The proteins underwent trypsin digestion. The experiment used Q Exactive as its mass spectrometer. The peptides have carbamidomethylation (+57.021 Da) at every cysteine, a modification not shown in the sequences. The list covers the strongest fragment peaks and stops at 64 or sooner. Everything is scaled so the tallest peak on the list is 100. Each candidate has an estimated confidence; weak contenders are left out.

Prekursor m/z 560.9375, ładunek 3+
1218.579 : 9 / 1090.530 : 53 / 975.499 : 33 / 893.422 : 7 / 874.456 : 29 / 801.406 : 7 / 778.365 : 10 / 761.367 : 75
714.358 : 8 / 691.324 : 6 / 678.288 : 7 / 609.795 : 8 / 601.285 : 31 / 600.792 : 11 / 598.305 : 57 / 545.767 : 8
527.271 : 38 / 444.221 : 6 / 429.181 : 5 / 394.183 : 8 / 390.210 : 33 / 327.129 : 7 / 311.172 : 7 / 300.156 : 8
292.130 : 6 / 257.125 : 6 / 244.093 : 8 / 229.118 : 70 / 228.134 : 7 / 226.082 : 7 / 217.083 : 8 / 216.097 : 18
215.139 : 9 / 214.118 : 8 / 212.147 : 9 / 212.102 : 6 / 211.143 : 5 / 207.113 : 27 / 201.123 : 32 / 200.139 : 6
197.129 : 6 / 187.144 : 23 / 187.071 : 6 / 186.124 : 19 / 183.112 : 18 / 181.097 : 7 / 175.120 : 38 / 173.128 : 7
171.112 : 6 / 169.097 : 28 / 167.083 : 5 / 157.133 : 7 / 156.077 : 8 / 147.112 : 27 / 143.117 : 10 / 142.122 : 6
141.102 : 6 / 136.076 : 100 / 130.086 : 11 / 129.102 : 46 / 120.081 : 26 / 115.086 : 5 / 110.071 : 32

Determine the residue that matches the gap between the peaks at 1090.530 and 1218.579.
A difference of 128.049 is observed; it matches glutamine (Q), residue mass 128.059.

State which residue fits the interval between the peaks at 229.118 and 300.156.
The gap equals 71.038 and corresponds to alanine (A), which has a residue mass of 71.037.

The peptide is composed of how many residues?
Residues: 14.

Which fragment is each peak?
y1 +R: 175.120
y3 +SQ: 390.210
y4 +H: 527.271
y5 +A: 598.305
y6 +Y: 761.367
y7 +L: 874.456
y8 +T: 975.499
y9 +D: 1090.530
y9^2+: 545.767
y10 +Q: 1218.579
y10^2+: 609.795
y11^2+ +Y: 691.324
b2 +ID: 229.118
b3 +A: 300.156
y10-H2O^2+: 600.792
y10-NH3^2+: 601.285
a2: 201.123
internal DA: 187.071
internal TL-CO: 187.144
internal TL-H2O: 197.129
internal TL: 215.139
internal SQ: 216.097
internal DT: 217.083
internal QD: 244.093
internal YQ: 292.130
imm(H): 110.071
imm(Y): 136.076

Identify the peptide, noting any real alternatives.
IDAYQDTLYAHSQR
Probability: 0.99

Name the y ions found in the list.
y1, y3, y4, y5, y6, y7, y8, y9, y10 and y11.

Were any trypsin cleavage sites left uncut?
No.